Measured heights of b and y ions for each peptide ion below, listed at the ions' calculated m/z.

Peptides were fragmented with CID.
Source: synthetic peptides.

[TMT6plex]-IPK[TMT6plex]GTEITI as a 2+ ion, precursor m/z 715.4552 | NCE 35
343.254,38 "b1"
427.797,1 "b4(2+)"
478.321,8 "b5(2+)"
542.842,100 "b6(2+)"
544.332,5 "y8(2+)"
599.384,67 "b7(2+)"
649.908,95 "b8(2+)"
797.565,1 "b3"
955.634,1 "b5"
990.603,1 "y7"
1084.677,3 "b6"
1087.656,97 "y8"
1197.761,2 "b7"

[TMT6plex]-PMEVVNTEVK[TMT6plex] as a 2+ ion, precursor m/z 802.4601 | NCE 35
376.276,56 "y1"
458.263,17 "b2"
459.777,4 "y6(2+)"
475.344,51 "y2"
573.832,1 "y8(2+)"
587.306,100 "b3"
604.387,19 "y3"
639.352,2 "y9(2+)"
686.374,71 "b4"
705.434,31 "y4"
785.443,54 "b5"
819.477,53 "y5"
899.486,33 "b6"
918.546,77 "y6"
1000.534,17 "b7"
1017.614,61 "y7"
1129.576,58 "b8"
1146.657,23 "y8"
1228.645,36 "b9"
1277.697,10 "y9"

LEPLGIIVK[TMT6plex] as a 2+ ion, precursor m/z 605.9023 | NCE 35
243.134,4 "b2"
340.187,1 "b3"
376.276,42 "y1"
453.271,4 "b4"
475.344,26 "y2"
484.839,100 "y7(2+)"
510.292,4 "b5"
549.360,2 "y8(2+)"
588.428,58 "y3"
623.376,27 "b6"
701.512,2 "y4"
736.460,10 "b7"
758.534,5 "y5"
835.529,15 "b8"
968.671,3 "y7"

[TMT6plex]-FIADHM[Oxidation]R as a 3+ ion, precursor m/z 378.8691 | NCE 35
230.110,100 "y3(2+)"
287.624,12 "y4(2+)"
322.154,25 "y2"
323.142,12 "y5(2+)"
407.226,25 "b5(2+)"
459.213,25 "y3"
490.323,88 "b2"
561.360,25 "b3"
574.240,25 "y4"
676.387,75 "b4"

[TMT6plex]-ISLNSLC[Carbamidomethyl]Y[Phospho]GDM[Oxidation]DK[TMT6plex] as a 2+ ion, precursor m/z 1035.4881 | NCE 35
343.254,7 "b1"
376.276,46 "y1"
430.286,8 "b2"
491.303,4 "y2"
543.370,8 "b3"
638.338,22 "y3"
657.413,16 "b4"
663.769,1 "y8(2+)"
744.445,10 "b5"
753.365,1 "y4"
764.307,3 "y10(2+)"
810.386,6 "y5"
820.849,3 "y11(2+)"
857.529,13 "b6"
864.365,3 "y12(2+)"
1017.560,100 "b7"
1053.416,5 "y6"
1213.447,5 "y7"
1260.590,9 "b8"
1317.611,4 "b9"
1326.531,7 "y8"
1413.563,8 "y9"
1432.638,33 "b10"
1527.606,7 "y10"
1579.673,4 "b11"
1640.690,4 "y11"
1694.700,22 "b12"
1727.722,7 "y12"

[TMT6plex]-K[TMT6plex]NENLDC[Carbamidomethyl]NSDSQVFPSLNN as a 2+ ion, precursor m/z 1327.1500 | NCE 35
544.273,20 "y5"
587.428,5 "b1"
691.341,17 "y6"
701.471,3 "b2"
767.390,2 "b9(2+)"
790.409,2 "y7"
824.904,19 "b10(2+)"
830.514,6 "b3"
868.420,5 "b11(2+)"
918.468,5 "y8"
932.449,25 "b12(2+)"
944.557,5 "b4"
981.983,42 "b13(2+)"
1005.500,3 "y9"
1055.517,100 "b14(2+)"
1057.641,11 "b5"
1104.044,6 "b15(2+)"
1147.560,19 "b16(2+)"
1172.668,43 "b6"
1204.102,19 "b17(2+)"
1261.123,18 "b18(2+)"
1332.698,1 "b7"
1446.741,6 "b8"
1481.633,3 "y13"
1533.773,3 "b9"
1648.800,33 "b10"
1735.832,4 "b11"
1863.891,10 "b12"
1962.959,31 "b13"

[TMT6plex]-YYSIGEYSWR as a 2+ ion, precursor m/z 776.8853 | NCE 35
361.198,5 "y2"
393.234,39 "b1"
448.230,3 "y3"
556.297,34 "b2"
611.294,98 "y4"
643.329,43 "b3"
740.336,14 "y5"
756.413,37 "b4"
797.358,36 "y6"
813.434,24 "b5"
910.442,21 "y7"
942.477,100 "b6"
997.474,47 "y8"
1105.540,28 "b7"
1160.537,77 "y9"
1192.572,32 "b8"
1378.652,10 "b9"